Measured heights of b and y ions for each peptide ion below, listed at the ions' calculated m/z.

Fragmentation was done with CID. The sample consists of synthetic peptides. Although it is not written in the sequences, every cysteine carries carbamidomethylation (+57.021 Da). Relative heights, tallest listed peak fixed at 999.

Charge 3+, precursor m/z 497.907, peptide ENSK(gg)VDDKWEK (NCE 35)
'353.1819': 999 (y5²⁺)
'460.2296': 290 (y7²⁺)
'410.6954': 230 (y6²⁺)
'624.8146': 180 (y9²⁺)
'295.6685': 130 (y4²⁺)
'673.3046': 100 (b10²⁺)
'462.2347': 90 (y3)
'581.2986': 70 (y8²⁺)
'820.3835': 40 (y6)
'287.1350': 30 (b4²⁺)
'590.3297': 30 (y4)
'672.3311': 30 (b5)
'705.3566': 30 (y5)
'147.1128': 20 (y1)
'244.0928': 20 (b2)
'451.6961': 20 (b7²⁺)
'787.3581': 20 (b6)
'276.1554': 10 (y2)

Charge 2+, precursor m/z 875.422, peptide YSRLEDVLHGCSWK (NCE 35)
'764.3574': 999 (b6)
'986.4877': 579 (y8)
'1113.5687': 480 (b9)
'637.2762': 440 (y5)
'976.5098': 410 (b8)
'774.3351': 330 (y6)
'863.4258': 230 (b7)
'802.3698': 210 (b13²⁺)
'793.8908': 200 (y13²⁺)
'649.3304': 150 (b5)
'665.8141': 130 (b11²⁺)
'709.3301': 110 (b12²⁺)
'887.4193': 110 (y7)
'1101.5146': 110 (y9)
'1170.5902': 100 (b10)
'580.2548': 90 (y4)
'420.2242': 60 (y3)
'407.2037': 50 (b3)
'557.2880': 50 (b9²⁺)
'333.1921': 40 (y2)
'585.7988': 40 (b10²⁺)
'750.3748': 40 (y12²⁺)
'1343.6412': 40 (y11)
'1330.6208': 30 (b11)
'520.2878': 20 (b4)
'1230.5571': 20 (y10)
'1417.6528': 20 (b12)
'551.2609': 10 (y9²⁺)
'615.7822': 10 (y10²⁺)

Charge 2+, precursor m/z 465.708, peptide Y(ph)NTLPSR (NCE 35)
'359.2037': 999 (y3)
'572.2116': 290 (b4)
'358.0799': 200 (b2)
'573.3355': 170 (y5)
'459.1275': 110 (b3)
'472.2878': 100 (y4)
'262.1510': 10 (y2)
'669.2643': 10 (b5)

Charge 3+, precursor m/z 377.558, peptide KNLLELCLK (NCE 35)
'533.3116': 999 (y4)
'356.2292': 759 (b3)
'469.3133': 609 (b4)
'662.3542': 609 (y5)
'299.6816': 549 (b5²⁺)
'235.1603': 460 (b4²⁺)
'420.2275': 460 (y3)
'267.1594': 400 (y4²⁺)
'598.3559': 370 (b5)
'331.6807': 270 (y5²⁺)
'130.6021': 100 (y2²⁺)
'492.7810': 90 (b8²⁺)
'260.1969': 80 (y2)
'243.1452': 70 (b2)
'436.2390': 60 (b7²⁺)
'444.7648': 60 (y7²⁺)
'147.1128': 50 (y1)
'388.2227': 40 (y6²⁺)
'501.7863': 30 (y8²⁺)
'210.6174': 20 (y3²⁺)
'711.4399': 10 (b6)

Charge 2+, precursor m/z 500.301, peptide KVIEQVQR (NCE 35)
'470.2973': 999 (b4)
'436.2534': 490 (y7²⁺)
'303.1775': 460 (y2)
'330.1772': 450 (y5²⁺)
'871.4996': 420 (y7)
'530.3045': 330 (y4)
'413.2451': 250 (b7²⁺)
'175.1190': 180 (y1)
'659.3471': 160 (y5)
'402.2459': 150 (y3)
'825.4828': 140 (b7)
'265.6559': 120 (y4²⁺)
'598.3559': 120 (b5)
'341.2547': 100 (b3)
'386.7192': 90 (y6²⁺)
'299.6816': 70 (b5²⁺)
'697.4243': 40 (b6)
'228.1707': 20 (b2)
'235.6523': 20 (b4²⁺)
'349.2158': 20 (b6²⁺)
'772.4312': 20 (y6)

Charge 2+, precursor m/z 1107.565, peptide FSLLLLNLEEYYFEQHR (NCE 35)
'1300.5593': 999 (y9)
'1527.6863': 909 (y11)
'879.4108': 789 (y6)
'1042.4741': 689 (y7)
'1171.5167': 629 (y8)
'716.3475': 579 (y5)
'1640.7704': 490 (y12)
'1413.6433': 470 (y10)
'1043.6135': 400 (b9)
'1172.6561': 300 (b10)
'569.2791': 230 (y4)
'877.4308': 190 (y13²⁺)
'914.5710': 190 (b8)
'1753.8544': 190 (y13)
'820.8888': 180 (y12²⁺)
'990.5149': 180 (y15²⁺)
'440.2365': 160 (y3)
'933.9729': 130 (y14²⁺)
'801.4869': 100 (b7)
'574.3599': 80 (b5)
'687.4440': 80 (b6)
'1335.7195': 70 (b11)
'461.2758': 60 (b4)
'764.3468': 50 (y11²⁺)
'1498.7828': 50 (b12)
'1645.8512': 50 (b13)
'1774.8938': 40 (b14)
'1034.0309': 30 (y16²⁺)
'707.3253': 20 (y10²⁺)
'1902.9524': 20 (b15)
'312.1779': 10 (y2)
'1020.5093': 10 (b16²⁺)
'1866.9385': 10 (y14)

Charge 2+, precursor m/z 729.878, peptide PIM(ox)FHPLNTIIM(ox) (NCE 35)
'1180.6183': 999 (b10)
'681.3514': 958 (y11²⁺)
'642.3068': 611 (b5)
'590.8128': 555 (b10²⁺)
'1293.7024': 555 (b11)
'647.3549': 527 (b11²⁺)
'852.4437': 486 (b7)
'720.3961': 430 (y6)
'817.4488': 416 (y7)
'279.1373': 389 (y2)
'534.2708': 389 (b9²⁺)
'966.4866': 236 (b8)
'624.8094': 208 (y10²⁺)
'1067.5343': 166 (b9)
'607.3120': 125 (y5)
'954.5077': 125 (y8)
'1101.5762': 97 (y9)
'358.1795': 83 (b3)
'493.2690': 83 (y4)
'551.2917': 83 (y9²⁺)
'392.2214': 69 (y3)
'1248.6116': 69 (y10)
'483.7469': 55 (b8²⁺)
'505.2479': 55 (b4)
'426.7255': 42 (b7²⁺)
'739.3596': 42 (b6)
'370.1834': 14 (b6²⁺)

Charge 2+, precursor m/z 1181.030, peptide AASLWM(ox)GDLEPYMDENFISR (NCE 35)
'1271.5725': 999 (y10)
'1090.4874': 300 (b10)
'1400.6151': 220 (y11)
'880.4159': 140 (y7)
'1685.7476': 100 (y14)
'1009.9348': 90 (y16²⁺)
'1011.4564': 90 (y8)
'961.4448': 80 (b9)
'1513.6991': 80 (y12)
'1109.9928': 70 (y18²⁺)
'636.3464': 50 (y5)
'765.3890': 50 (y6)
'1832.7830': 50 (y15)
'848.3607': 40 (b8)
'1481.6439': 40 (b13)
'676.3123': 30 (b6)
'1066.4768': 30 (y17²⁺)
'522.3035': 20 (y4)
'916.8951': 20 (y15²⁺)
'1145.5114': 20 (y19²⁺)
'1350.6035': 20 (b12)
'1628.7261': 20 (y13)
'375.2350': 10 (y3)
'529.2769': 10 (b5)
'733.3338': 10 (b7)
'1596.6709': 10 (b14)
'1725.7135': 10 (b15)
'1986.8248': 10 (b17)